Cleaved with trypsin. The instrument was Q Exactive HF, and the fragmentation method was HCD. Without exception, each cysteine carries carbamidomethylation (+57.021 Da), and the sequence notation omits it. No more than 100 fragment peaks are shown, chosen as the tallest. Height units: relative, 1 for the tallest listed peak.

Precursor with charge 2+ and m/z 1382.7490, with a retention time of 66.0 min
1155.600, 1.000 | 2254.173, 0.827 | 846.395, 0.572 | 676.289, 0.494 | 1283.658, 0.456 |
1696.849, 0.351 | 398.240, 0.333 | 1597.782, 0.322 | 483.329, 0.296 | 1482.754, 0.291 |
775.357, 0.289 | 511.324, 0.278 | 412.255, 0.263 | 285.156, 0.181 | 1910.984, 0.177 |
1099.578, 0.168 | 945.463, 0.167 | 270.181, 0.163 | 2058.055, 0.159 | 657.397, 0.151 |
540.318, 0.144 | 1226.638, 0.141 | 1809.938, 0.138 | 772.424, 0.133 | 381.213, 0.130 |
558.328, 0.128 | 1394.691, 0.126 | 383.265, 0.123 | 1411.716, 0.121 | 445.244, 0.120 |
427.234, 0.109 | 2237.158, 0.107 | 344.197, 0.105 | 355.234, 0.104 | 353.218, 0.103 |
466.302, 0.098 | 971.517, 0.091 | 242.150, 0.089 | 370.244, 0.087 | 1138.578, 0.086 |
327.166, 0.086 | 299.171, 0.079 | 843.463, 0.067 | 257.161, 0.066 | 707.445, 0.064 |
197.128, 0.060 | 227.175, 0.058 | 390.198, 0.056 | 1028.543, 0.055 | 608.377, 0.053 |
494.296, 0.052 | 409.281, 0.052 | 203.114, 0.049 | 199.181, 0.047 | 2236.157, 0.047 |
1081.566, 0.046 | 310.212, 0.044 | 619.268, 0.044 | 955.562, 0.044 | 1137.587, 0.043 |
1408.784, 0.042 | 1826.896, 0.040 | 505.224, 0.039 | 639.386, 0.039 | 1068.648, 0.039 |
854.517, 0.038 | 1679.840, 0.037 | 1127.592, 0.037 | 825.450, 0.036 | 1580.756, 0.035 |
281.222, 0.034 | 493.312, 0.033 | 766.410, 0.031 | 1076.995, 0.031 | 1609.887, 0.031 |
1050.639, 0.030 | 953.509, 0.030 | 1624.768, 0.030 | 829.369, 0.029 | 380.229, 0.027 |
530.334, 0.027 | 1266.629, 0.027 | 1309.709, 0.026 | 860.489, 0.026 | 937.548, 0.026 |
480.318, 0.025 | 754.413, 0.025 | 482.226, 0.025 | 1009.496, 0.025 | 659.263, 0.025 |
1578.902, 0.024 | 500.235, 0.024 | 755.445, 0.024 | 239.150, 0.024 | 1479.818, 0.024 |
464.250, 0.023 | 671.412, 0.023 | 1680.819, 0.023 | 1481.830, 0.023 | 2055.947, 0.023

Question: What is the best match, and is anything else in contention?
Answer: ILQGVPVFTIVDAQGAPLVAVGNDNEK
Conf.: 0.99
Alternatives: none

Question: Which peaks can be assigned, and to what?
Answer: 197.13: int. VP, 199.18: a2, 227.18: b2, 242.15: int. LQ, 270.18: int. VAV, 285.16: int. QGV, 299.17: int. LQG, 310.21: int. PLV, 344.20: int. PVF, 353.22: int. GVPV, 355.23: b3, 383.27: int. LVAV, 390.20: y3, 398.24: int. LQGV, 412.26: b4, 445.24: int. PVFT, 480.32: int. PLVAV, 483.33: a5, 493.31: b5-H2O, 494.30: b5-NH3, 505.22: y4, 511.32: b5, 558.33: int. PVFTI, 608.38: b6, 619.27: y5, 657.40: int. PVFTIV, 659.26: y6-NH3, 676.29: y6, 707.45: b7, 775.36: y7, 829.37: y8-NH3, 846.40: y8, 854.52: b8, 937.55: b9-H2O, 945.46: y9, 955.56: b9, 1050.64: b10-H2O, 1068.65: b10, 1127.59: y22(2+), 1137.59: y11-H2O, 1138.58: y11-NH3, 1155.60: y11, 1226.64: y12, 1266.63: y13-NH3, 1283.66: y13, 1394.69: y14-NH3, 1411.72: y14, 1481.83: b14, 1482.75: y15, 1580.76: y16-NH3, 1597.78: y16, 1609.89: b16, 1696.85: y17, 1809.94: y18, 1910.98: y19, 2058.06: y20, 2236.16: y22-H2O, 2237.16: y22-NH3, 2254.17: y22

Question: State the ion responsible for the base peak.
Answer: What appears at m/z 1155.600 is y11, namely the last 11 residues (PLVAVGNDNEK), charge 1+.

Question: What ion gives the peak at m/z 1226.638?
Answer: The peak at m/z 1226.638 is the ion y12, which here means the last 12 residues (APLVAVGNDNEK), charge 1+.

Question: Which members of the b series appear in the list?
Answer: b2, b3, b4, b5, b6, b7, b8, b9, b10, b14 and b16.

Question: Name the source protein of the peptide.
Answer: Slr0924 protein (slr0924, Q55386), residues 84 to 110.